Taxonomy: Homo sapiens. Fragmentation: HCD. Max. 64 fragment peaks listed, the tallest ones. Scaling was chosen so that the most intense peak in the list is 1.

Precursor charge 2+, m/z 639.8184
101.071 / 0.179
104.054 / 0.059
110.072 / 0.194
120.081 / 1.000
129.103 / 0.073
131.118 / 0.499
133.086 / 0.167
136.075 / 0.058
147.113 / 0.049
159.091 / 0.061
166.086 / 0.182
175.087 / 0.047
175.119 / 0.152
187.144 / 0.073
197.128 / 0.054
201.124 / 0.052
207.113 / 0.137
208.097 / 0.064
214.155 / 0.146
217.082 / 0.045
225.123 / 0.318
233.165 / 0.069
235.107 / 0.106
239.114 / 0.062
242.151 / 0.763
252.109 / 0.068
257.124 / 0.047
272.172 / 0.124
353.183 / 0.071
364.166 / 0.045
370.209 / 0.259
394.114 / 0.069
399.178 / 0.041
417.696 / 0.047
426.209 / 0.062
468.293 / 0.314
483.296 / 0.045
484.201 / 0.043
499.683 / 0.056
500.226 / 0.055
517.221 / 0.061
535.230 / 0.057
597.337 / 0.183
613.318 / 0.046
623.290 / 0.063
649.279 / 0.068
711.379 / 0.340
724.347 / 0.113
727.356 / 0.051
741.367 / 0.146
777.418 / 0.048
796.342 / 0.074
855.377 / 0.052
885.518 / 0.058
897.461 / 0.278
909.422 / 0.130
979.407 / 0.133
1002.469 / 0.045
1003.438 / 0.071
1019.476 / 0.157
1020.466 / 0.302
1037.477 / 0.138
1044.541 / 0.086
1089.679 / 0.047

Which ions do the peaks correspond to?
175.119 y1, 272.172 y2, 468.293 y4, 597.337 y5, 711.379 y6, 897.461 y7, 235.107 b2, 364.166 b3-18, 207.113 a2, 535.230 internal SFWN, 120.081 Imm-F, 159.091 Imm-W

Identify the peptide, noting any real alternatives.
FSFWNEPVPR
Confidence: confident, 99%

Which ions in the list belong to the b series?
b2.

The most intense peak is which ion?
m/z 120.081 = Imm-F; the immonium ion of phenylalanine.

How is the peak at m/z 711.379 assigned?
The ion observed at m/z 711.379 is y6. It represents the last 6 residues (NEPVPR), charge 1+.